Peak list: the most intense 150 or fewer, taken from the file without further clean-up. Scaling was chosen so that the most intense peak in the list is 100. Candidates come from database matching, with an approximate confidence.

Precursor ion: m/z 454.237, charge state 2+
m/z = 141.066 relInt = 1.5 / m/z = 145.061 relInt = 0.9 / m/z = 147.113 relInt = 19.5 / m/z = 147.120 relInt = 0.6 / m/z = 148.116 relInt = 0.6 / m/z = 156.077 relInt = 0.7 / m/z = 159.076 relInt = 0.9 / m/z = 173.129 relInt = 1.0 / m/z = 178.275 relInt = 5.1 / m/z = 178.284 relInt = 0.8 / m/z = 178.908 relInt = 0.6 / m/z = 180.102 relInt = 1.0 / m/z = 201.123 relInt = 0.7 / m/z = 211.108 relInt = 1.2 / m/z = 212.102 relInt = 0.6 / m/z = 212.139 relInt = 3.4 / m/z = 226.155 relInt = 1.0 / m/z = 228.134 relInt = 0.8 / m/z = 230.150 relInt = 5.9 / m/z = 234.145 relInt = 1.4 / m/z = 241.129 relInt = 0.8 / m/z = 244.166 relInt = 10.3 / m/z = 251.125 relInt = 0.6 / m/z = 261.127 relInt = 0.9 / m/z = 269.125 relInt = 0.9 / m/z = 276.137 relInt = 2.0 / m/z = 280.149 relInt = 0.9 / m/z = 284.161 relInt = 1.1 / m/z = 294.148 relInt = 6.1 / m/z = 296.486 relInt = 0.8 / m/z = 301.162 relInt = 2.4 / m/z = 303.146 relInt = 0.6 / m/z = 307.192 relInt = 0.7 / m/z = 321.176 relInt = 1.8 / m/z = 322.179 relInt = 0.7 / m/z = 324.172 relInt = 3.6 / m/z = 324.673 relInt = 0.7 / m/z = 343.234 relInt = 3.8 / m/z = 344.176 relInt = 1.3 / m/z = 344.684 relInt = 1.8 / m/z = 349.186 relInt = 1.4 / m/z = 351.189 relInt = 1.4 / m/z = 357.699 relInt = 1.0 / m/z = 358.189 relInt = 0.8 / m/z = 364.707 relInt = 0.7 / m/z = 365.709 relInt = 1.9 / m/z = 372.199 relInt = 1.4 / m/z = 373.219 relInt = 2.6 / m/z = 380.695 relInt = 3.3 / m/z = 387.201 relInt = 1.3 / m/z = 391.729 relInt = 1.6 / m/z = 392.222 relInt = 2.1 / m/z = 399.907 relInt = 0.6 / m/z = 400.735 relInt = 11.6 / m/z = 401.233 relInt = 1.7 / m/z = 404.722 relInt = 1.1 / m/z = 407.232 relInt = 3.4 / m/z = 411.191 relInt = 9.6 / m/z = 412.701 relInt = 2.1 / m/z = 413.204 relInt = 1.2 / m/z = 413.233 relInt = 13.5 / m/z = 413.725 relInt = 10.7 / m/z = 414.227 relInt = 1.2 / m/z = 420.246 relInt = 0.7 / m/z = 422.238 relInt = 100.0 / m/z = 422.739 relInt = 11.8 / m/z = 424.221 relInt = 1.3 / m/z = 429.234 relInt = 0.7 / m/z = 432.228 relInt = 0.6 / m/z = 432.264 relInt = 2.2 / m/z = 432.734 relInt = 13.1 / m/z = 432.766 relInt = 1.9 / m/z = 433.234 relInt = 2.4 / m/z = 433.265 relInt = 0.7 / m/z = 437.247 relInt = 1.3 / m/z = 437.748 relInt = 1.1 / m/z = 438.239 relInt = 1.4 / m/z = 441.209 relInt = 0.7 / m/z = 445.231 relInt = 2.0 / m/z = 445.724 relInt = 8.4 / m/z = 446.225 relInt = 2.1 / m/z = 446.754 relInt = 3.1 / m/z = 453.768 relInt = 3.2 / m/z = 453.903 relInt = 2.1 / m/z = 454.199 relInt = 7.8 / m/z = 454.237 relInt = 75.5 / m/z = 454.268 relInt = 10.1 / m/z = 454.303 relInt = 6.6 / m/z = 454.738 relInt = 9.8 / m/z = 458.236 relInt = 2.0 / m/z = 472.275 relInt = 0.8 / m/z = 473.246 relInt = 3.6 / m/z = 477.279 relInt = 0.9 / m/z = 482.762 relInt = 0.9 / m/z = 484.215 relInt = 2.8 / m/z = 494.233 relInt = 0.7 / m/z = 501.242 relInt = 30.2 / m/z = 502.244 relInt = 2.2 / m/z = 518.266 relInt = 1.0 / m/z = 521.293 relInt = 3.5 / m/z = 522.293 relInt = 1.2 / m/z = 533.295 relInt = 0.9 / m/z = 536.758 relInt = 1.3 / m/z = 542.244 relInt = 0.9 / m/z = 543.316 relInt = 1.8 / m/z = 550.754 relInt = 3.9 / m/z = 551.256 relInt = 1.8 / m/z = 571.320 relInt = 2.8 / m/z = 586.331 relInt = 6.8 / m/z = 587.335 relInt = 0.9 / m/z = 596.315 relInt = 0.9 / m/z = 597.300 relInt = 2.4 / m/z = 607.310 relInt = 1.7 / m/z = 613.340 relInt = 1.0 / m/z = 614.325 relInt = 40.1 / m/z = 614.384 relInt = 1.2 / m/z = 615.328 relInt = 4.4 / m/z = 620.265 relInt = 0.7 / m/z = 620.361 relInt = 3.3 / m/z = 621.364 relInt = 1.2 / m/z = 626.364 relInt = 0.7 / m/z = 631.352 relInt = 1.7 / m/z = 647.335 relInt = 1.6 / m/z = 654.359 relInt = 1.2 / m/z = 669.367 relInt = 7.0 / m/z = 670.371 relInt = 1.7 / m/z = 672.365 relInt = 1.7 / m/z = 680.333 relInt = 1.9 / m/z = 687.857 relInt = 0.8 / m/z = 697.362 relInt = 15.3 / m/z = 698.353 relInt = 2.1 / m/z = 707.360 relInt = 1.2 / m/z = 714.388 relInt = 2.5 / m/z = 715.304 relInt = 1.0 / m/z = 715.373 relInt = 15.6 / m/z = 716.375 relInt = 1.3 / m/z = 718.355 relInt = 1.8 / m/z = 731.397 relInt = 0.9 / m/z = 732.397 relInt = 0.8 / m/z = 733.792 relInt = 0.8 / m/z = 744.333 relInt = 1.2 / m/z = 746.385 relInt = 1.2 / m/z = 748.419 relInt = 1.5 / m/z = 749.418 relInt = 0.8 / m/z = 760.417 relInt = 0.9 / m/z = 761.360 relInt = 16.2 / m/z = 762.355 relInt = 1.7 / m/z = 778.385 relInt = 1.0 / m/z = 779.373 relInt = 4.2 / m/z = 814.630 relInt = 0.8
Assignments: 147.113 (y1); 294.148 (y2); 407.232 (y3); 607.310 (y5); 145.061 (b1); 301.162 (b2); 372.199 (b3); 501.242 (b4); 251.125 (b4++); 614.325 (b5); 761.360 (b6); 230.150 (y2-CH4SO); 276.137 (y2-H2O); 343.234 (y3-CH4SO); 472.275 (y4-CH4SO); 518.266 (y4-H2O); 543.316 (y5-CH4SO); 746.385 (y6-NH3); 484.215 (b4-NH3); 596.315 (b5-H2O); 597.300 (b5-NH3); 697.362 (b6-CH4SO); 744.333 (b6-NH3); 473.246 (a4); 586.331 (a5); 422.238 (precursor-CH4SO++); 445.231 (precursor-H2O++); 445.724 (precursor-NH3++); 454.237 (precursor++); 148.116 (y1 isotope); 422.739 (precursor-CH4SO++ isotope); 446.225 (precursor-NH3++ isotope); 454.738 (precursor++ isotope); 502.244 (b4 isotope); 587.335 (a5 isotope); 615.328 (b5 isotope)
Plausible peptides: {"[+43.0058]-TRAELM[+15.9949]K": 0.85}
Elemental formula: C36H66N12O13S; Matched intensity: 59%; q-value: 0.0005; Measured neutral mass: 906.459 Da

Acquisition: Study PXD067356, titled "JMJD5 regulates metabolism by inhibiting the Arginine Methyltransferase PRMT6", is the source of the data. The study covers Homo sapiens and Mus musculus. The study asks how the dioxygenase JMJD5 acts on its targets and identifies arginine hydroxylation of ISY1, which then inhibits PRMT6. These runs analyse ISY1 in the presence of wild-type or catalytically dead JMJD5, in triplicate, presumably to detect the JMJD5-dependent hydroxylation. Sample conditions: genotype: JMJD5 wild type. Cleaved with trypsin. Note that the data were acquired on Orbitrap Fusion Lumos with HCD fragmentation.